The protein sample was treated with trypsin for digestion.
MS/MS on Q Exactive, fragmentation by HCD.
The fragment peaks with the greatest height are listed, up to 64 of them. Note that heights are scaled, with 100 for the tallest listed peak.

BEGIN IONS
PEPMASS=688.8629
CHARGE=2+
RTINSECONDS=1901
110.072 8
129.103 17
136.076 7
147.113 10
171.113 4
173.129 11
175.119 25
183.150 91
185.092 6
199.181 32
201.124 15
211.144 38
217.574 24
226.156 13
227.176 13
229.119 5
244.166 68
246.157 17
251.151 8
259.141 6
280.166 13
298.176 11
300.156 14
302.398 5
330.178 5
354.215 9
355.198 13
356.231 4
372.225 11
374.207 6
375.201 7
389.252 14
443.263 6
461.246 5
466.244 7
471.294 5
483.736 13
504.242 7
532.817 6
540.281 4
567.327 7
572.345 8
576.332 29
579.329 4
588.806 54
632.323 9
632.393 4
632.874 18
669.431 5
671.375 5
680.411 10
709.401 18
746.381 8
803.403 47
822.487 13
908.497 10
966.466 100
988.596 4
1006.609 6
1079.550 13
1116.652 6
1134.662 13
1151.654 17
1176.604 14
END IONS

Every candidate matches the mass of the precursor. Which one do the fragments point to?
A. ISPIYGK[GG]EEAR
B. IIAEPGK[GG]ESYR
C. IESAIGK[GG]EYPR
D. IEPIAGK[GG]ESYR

A

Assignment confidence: 0.99
Interpreted peaks: y1 (175.119), y2 (246.157), y3 (375.201), y4 (504.242), y5 (746.381), y6 (803.403), y7 (966.466), y7++ (483.736), y8 (1079.550), y8++ (540.281), y9 (1176.604), y9++ (588.806), y10++ (632.323), b2 (201.124), b3 (298.176), b3-H2O (280.166), a2 (173.129), int. PIY (374.207), Imm-Y (136.076)